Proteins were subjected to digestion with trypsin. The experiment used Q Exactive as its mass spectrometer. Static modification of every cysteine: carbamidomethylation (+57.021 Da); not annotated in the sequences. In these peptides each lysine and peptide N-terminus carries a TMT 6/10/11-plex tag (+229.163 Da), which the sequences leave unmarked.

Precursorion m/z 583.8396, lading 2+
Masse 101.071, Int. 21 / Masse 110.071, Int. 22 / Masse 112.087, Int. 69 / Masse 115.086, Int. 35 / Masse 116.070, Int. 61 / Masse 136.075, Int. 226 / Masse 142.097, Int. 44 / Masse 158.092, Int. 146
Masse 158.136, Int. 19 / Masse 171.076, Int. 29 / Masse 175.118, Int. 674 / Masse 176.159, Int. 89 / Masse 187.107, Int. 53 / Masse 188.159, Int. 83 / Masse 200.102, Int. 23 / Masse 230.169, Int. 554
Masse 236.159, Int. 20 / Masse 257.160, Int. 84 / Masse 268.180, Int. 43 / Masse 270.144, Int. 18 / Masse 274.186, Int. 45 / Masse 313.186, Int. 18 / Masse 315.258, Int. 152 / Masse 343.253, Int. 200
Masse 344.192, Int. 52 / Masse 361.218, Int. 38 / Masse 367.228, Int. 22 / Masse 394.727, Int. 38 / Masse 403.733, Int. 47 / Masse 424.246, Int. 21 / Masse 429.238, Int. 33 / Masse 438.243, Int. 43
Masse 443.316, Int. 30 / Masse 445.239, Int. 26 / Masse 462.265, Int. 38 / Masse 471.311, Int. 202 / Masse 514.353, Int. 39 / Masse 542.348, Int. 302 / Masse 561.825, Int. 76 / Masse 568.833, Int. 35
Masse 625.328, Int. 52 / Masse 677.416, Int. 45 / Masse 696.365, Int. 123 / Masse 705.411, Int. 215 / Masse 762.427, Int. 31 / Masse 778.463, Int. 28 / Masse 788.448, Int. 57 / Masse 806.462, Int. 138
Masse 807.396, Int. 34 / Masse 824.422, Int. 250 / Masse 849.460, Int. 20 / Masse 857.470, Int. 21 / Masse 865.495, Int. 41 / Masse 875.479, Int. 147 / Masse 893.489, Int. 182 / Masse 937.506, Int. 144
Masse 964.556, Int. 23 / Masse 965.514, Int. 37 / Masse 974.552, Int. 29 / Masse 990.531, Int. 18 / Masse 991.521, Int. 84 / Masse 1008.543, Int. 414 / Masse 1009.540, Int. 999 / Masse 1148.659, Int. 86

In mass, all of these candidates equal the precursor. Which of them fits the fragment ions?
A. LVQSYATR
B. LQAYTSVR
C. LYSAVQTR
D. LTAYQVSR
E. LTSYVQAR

LQAYTSVR, listed as B. Compare the matched b and y ions: 3 for A, 13 for B, 3 for C, 5 for D and 3 for E.

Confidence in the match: 0.99
Identified fragments: 101.071 (Imm-Q), 112.087 (Imm-R-NH3), 136.075 (Imm-Y), 158.092 (y1-NH3), 175.118 (y1), 187.107 (int(SV)), 200.102 (int(QA)), 230.169 (cleaved tag), 257.160 (y2-NH3), 274.186 (y2), 315.258 (a1), 343.253 (b1), 344.192 (y3-NH3), 361.218 (y3), 443.316 (a2), 445.239 (y4-NH3), 462.265 (y4), 471.311 (b2), 514.353 (a3), 542.348 (b3), 625.328 (y5), 677.416 (a4), 696.365 (y6), 705.411 (b4), 778.463 (a5), 788.448 (b5-H2O), 806.462 (b5), 807.396 (y7-NH3), 824.422 (y7), 865.495 (a6), 875.479 (b6-H2O), 893.489 (b6), 974.552 (b7-H2O)